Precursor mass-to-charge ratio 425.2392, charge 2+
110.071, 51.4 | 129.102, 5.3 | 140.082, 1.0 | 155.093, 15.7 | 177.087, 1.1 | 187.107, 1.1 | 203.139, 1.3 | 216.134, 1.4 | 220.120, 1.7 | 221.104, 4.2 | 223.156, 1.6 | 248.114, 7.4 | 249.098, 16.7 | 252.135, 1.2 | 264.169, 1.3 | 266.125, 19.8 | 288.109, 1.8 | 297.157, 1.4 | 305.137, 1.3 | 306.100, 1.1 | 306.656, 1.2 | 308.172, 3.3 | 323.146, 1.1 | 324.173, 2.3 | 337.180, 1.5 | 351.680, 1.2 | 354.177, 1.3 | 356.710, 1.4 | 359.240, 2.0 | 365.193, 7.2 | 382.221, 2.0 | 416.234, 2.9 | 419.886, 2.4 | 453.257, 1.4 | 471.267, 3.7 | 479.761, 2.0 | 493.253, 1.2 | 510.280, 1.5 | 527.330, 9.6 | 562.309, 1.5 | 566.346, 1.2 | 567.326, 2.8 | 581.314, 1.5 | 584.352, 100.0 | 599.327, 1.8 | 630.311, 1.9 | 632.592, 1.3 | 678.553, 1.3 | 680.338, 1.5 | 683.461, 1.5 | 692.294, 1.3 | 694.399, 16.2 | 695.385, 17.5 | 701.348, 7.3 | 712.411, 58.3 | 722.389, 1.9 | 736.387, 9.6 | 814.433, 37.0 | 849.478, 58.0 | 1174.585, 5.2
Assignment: HQGPARAL - 0.99
Calculated mass: 848.4617 Da | Mass error: +2.5 ppm | Cleavages seen: 5 of 7 | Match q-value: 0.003 | Protein: Neurobeachin-like protein 2 (NBEAL2, Q6ZNJ1) | Protein positions: 571-578 | Measured neutral mass: 848.464 Da | Stretches of unproven order: P4-A5, A7-L8
Peak labels: [(203.139, "y2 +AL"), (359.240, "y3 +R"), (527.330, "y5 +PA"), (264.169, "y5++"), (584.352, "y6 +G"), (712.411, "y7 +Q"), (356.710, "y7++"), (266.125, "b2 +HQ"), (323.146, "b3 +G"), (324.173, "b6++ +PAR"), (567.326, "y6-NH3"), (695.385, "y7-NH3"), (248.114, "b2-H2O"), (249.098, "b2-NH3"), (305.137, "b3-H2O"), (630.311, "b6-NH3"), (701.348, "b7-NH3"), (416.234, "precursor-H2O++"), (354.177, "internal QGPA"), (382.221, "internal GPAR"), (110.071, "immonium H")]

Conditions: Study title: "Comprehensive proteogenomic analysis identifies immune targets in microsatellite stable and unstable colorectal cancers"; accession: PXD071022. The biological source of the sample is Homo sapiens. Conditions of this sample: material: primary tumor tissue (large intestine); clinical group: colorectal adenocarcinoma; extract: HLA class I peptides (W6/32 immunoprecipitation). The experiment did not involve protease digestion of the sample. These spectra were measured on Orbitrap Ascend.